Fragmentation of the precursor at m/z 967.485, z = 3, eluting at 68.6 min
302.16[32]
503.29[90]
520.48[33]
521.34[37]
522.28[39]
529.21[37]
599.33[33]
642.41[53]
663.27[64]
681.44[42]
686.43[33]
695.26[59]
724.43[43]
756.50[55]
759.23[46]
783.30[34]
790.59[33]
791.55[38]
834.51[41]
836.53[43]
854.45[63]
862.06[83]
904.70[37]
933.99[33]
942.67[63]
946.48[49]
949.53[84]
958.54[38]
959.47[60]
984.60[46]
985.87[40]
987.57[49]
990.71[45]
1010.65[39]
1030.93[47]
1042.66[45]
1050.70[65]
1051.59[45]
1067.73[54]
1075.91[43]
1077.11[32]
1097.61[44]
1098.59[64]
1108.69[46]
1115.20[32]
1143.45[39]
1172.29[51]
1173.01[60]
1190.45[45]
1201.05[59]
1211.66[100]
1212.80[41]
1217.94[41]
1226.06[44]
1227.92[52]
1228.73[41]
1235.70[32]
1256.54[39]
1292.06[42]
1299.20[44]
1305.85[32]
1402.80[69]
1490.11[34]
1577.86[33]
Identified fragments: y5 at 503.29; y8 +DHV at 854.45; y10 +GV at 1010.65; y11 +G at 1067.73; y13 +GS at 1211.66; y14^2 +I at 663.27; b5 at 642.41; b9 at 984.60; b10^2 +G at 521.34; y13 iso1 at 1212.80
Putative peptide: RSVWIIGGDGWAYDIGSGGVDHVLASGR
Confidence in the match: very high, 99%
Calculated monoisotopic mass: 2899.4365 Da; Matched intensity: 19%; Precursor neutral mass: 2899.433 Da; Order taken from the database: R1-I5, I6-D9, W11-D14, G16-S17, G19-V20, D21-V23, L24-R28

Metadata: Source species: Cutibacterium granulosum DSM 20700. Proteins were subjected to digestion with trypsin. MS instrument: Orbitrap Fusion Lumos | fragmentation: CID. Fragment m/z values are accurate only to about 0.5.